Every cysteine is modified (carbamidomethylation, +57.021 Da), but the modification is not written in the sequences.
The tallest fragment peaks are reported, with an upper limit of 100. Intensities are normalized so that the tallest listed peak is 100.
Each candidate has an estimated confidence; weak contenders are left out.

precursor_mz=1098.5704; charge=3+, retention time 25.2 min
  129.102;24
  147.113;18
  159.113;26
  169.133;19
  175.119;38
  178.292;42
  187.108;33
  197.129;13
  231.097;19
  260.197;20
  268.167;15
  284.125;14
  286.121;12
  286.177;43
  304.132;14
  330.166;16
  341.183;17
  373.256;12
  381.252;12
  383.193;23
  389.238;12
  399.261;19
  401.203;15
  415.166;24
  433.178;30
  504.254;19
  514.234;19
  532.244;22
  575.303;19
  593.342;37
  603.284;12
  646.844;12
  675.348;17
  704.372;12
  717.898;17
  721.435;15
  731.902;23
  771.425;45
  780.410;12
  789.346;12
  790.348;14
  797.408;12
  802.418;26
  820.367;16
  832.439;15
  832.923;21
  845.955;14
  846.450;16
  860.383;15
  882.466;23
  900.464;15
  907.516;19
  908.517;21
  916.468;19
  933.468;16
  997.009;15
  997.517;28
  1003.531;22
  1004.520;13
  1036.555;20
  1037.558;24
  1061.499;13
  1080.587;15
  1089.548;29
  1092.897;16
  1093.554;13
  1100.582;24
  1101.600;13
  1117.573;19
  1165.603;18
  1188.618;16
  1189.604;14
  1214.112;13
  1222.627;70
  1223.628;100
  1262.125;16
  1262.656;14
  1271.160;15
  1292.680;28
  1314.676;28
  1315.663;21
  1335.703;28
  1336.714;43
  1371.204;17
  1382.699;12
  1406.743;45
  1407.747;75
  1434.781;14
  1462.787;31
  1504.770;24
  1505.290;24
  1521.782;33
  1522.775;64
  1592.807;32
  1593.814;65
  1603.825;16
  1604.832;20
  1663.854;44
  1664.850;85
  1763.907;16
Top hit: SVVLMSHLGRPDGIPMPDKYSLEPVADELK
Certainty: near certain, 99%
Formula: C146H237N37O45S2
Precursor error: +1.8 ppm
Intensity explained: 32%
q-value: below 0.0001
Species: Mus musculus
Stretches of unproven order: S1-V2, S6-L8, G9-R10, P11-D12, P17-Y20, S21-L22, P24-V25, A26-D27
Assigned peaks: {"y7": 771.425, "b3": 286.177, "b2": 187.108, "b14": 1462.787, "b12": 1292.680, "y14²⁺": 802.418, "a2": 159.113, "y10": 1100.582, "y1-H2O": 129.102, "y27²⁺": 1504.770, "int. PDGI": 383.193, "y8-H2O": 882.466, "b14²⁺": 731.902, "y14 iso1": 1604.832, "y2": 260.197, "y16²⁺": 916.468, "y5": 575.303, "b4": 399.261, "y1": 147.113, "b13²⁺": 675.348, "int. PDK": 341.183, "prec-NH3³⁺": 1092.897, "b22-H2O²⁺": 1188.618, "b23²⁺": 1262.125, "y14": 1603.825, "b16²⁺ iso1": 846.450, "int. SLE": 330.166, "y8": 900.464, "b3-H2O": 268.167, "b10": 1080.587, "a14": 1434.781, "b16²⁺": 845.955, "y22²⁺": 1214.112, "b15²⁺": 780.410, "y3": 389.238, "y25²⁺": 1382.699, "b4-H2O": 381.252, "b12²⁺": 646.844}
Likely co-fragmented peptide: MATEVAADALGEEWKGYVVR (2+, m/z 1098.04): y1 175.119, b3 304.132, y3 373.256, b4 433.178, b5 532.244, y5 593.342, b6 603.284, y6 721.435, b8 789.346, b9 860.383, y7 907.516, y8 1036.555, y9 1165.603, y10 1222.627, y11 1335.703, y12 1406.743, y14 1592.807, y15 1663.854

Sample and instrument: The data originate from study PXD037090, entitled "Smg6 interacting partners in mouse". Species: Mus musculus. The sample: material: chromatoid body from testis; genotype: control (Smg6 floxed, Ngn3-Cre negative); extract: DDX4 immunoprecipitation (chromatoid body isolation). Proteins were proteolysed with trypsin. Instrument used: LTQ Orbitrap Elite. Fragmentation used: HCD.